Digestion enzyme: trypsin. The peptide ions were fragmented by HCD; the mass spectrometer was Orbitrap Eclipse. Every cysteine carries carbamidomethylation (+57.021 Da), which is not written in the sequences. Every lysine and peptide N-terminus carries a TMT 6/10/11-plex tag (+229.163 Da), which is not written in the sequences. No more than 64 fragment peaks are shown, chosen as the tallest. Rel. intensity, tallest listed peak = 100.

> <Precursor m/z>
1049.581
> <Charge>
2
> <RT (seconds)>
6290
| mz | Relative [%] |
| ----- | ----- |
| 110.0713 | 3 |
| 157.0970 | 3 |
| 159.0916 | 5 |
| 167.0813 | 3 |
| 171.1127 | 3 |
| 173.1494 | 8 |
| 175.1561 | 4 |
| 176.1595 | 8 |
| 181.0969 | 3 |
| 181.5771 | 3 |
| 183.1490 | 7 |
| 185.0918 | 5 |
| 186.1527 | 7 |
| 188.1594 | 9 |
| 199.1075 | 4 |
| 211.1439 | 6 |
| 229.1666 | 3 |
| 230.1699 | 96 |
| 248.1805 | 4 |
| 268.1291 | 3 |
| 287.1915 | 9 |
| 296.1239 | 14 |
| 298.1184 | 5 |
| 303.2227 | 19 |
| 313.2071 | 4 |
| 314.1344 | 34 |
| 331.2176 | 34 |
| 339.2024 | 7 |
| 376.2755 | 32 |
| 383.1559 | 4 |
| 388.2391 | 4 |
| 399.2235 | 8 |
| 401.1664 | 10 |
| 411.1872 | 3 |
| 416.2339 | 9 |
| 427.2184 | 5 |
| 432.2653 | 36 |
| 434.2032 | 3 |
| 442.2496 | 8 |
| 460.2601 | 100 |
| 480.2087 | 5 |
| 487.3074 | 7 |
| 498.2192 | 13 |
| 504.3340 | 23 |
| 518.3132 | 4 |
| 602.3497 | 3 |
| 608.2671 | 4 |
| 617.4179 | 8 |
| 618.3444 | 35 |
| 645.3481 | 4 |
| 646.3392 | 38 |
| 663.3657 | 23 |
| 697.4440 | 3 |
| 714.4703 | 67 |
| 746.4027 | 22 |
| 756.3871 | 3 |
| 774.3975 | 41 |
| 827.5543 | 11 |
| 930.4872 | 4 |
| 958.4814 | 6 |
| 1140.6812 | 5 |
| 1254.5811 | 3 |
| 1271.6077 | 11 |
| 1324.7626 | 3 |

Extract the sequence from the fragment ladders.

The precursor's neutral mass is 2097.147 Da, given m/z 1049.581 and charge 2+.

y series (read from the C-terminus; start 19.018, water plus a proton):
y1 376.2755: +357.2577 = K(+229.16)
y2 504.3340: +128.0585 = Q
y3 617.4179: +113.0839 = L/I
y4 714.4703: +97.0524 = P
y5 827.5543: +113.0840 = L/I
y ion 1140.6812: +313.1269 = a gap that this step does not resolve
y ion 1324.7626: +184.0814 = possibly P + S
Spacing between the final y ion and MH+: 773.39 = a gap that this step does not resolve

From a start of one proton (1.007), the b ions read from the N-terminal end:
b1 331.2176: +330.2103 = T with the terminal +229.16
b2 460.2601: +129.0425 = E
b3 646.3392: +186.0791 = W
b4 774.3975: +128.0583 = Q
b6 958.4814: +184.0839 = possibly P + S
b ion 1271.6077: +313.1263 = a gap that this step does not resolve

Combined: TEWQ[184.0839 Da][313.1263 Da]LPLQK. These steps give only the mass of each gap. L is written for L/I.

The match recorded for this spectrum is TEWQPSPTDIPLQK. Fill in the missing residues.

184.0839 Da is PS, whose residues add up to 184.085.
313.1263 Da is PTD, whose residues add up to 313.127.
The whole peptide comes to 2097.151 Da, against 2097.147 measured.

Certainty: confident, 99%
Fragment annotation:
157.10 int. PS-CO
159.09 immonium W
167.08 int. PS-H2O
171.11 int. PT-CO
181.10 int. PT-H2O
183.15 int. IP-CO
185.09 int. PS
199.11 int. PT
211.14 int. IP
230.17 intact tag
296.12 int. PTD-H2O
303.22 a1
314.13 int. PTD
331.22 b1
339.20 int. PLQ
376.28 y1
401.17 int. SPTD
427.22 int. PTDI
432.27 a2
442.25 b2-H2O
460.26 b2
487.31 y2-NH3
498.22 int. PSPTD
504.33 y2
617.42 y3
618.34 a3
646.34 b3
697.44 y4-NH3
714.47 y4
746.40 a4
756.39 b4-H2O
774.40 b4
827.55 y5
930.49 a6
958.48 b6
1140.68 y8
1254.58 b9-NH3
1271.61 b9
1324.76 y10